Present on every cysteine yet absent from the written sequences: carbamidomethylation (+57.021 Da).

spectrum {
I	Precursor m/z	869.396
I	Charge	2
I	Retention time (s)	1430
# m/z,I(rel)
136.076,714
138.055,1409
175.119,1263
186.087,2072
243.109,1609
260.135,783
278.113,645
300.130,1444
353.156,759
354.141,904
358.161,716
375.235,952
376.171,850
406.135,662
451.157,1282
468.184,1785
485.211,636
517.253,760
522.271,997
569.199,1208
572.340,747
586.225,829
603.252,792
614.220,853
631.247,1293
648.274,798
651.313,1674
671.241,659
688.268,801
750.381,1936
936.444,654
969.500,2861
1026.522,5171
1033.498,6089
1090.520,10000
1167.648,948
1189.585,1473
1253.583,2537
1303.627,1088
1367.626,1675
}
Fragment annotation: 136.076 Imm-Y, 175.119 y1, 186.087 b2, 243.109 b3, 278.113 NY internal, 300.130 NGQ internal, 353.156 b4-H2O, 354.141 b4-NH3, 358.161 EVE internal, 375.235 y3, 468.184 b5-NH3, 485.211 b5, 517.253 y9++, 522.271 y4, 631.247 b6-NH3, 648.274 b6, 651.313 y5, 688.268 b7-NH3, 750.381 y6, 936.444 y8, 969.500 y9-CH4SO, 1026.522 y10-CH4SO, 1033.498 y9, 1090.520 y10, 1189.585 y11-CH4SO, 1253.583 y11, 1303.627 y12-CH4SO, 1367.626 y12
Rank 1: ANGQNYGPGEVEM[Oxidation]SLR
Estimated probability: 99%
Calculated mass: 1736.7788 Da
Share of listed intensity explained: 83%
Bond coverage: 12 of 15
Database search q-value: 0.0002
Neutral mass: 1736.777 Da
Specificity: one end was not made by the enzyme
Order not fixed by the main ion series: A1-N2, G9-E10, S14-L15

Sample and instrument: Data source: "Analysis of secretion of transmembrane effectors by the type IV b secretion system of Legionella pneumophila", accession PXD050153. Sample from Legionella pneumophila. The digestion used trypsin. Run on Q Exactive, fragmented with HCD.